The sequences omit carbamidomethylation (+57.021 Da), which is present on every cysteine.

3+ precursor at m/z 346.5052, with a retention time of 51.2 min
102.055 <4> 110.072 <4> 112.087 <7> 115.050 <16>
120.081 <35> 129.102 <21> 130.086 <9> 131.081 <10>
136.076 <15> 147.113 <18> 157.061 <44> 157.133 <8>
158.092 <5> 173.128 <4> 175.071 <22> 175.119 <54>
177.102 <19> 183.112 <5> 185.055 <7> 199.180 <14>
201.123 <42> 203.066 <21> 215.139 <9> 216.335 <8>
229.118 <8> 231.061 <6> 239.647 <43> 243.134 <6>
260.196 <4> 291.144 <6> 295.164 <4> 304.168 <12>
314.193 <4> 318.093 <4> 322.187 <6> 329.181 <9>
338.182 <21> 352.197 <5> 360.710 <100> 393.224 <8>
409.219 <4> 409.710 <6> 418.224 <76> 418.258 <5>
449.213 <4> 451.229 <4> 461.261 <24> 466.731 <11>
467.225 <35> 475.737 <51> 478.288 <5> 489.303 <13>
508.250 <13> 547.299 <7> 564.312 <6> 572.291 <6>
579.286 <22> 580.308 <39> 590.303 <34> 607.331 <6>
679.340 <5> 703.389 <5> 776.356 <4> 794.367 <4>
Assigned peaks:
175.12 y1+
478.29 y3+
239.65 y3++
607.33 y4+
304.17 y4++
360.71 y5++
418.22 y6++
475.74 y7++
203.07 b2+
318.09 b3+
158.09 y1-NH3+
314.19 y2-NH3+
461.26 y3-NH3+
590.30 y4-NH3+
295.16 y4-H2O++
703.39 y5-NH3+
352.20 y5-NH3++
409.22 y6-H2O++
409.71 y6-NH3++
466.73 y7-H2O++
467.23 y7-NH3++
185.06 b2-H2O+
175.07 a2+
201.12 internal DL-CO
215.14 internal LE-CO
229.12 internal DL
231.06 internal DD
243.13 internal LE
102.06 imm. E
112.09 imm. R-NH3
120.08 imm. F
Leading candidate: SDDLEFRR
How sure: almost certain, 99%
Mass error: -0.0 ppm
Matched intensity: 63%
Backbone bonds with an ion: 6 of 7
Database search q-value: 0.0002
Precursor neutral mass: 1036.494 Da

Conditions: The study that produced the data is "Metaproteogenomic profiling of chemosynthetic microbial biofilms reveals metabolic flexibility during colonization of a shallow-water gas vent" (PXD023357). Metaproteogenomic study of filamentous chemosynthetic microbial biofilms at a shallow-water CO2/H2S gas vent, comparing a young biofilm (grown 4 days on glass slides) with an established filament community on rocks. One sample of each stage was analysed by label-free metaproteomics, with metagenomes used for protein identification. Proteins extracted in Laemmli buffer with DTT, sonication, 95 °C, then urea; SDS-PAGE in-gel tryptic digest; label-free nanoLC-MS/MS on C18 with Q Exactive HF, data-dependent top-20 HCD; X!Tandem search against metagenomes. Sample details: organism: microbial mat metagenome (Epsilon- and Gammaproteobacteria); material: filamentous microbial biofilm; setting: shallow-water marine gas vent, about 3 m depth; extract: total protein, Laemmli buffer and urea, in-gel trypsin digest; method: label-free nanoLC-MS/MS, C18, Q Exactive HF, data-dependent acquisition. Proteins were digested with trypsin.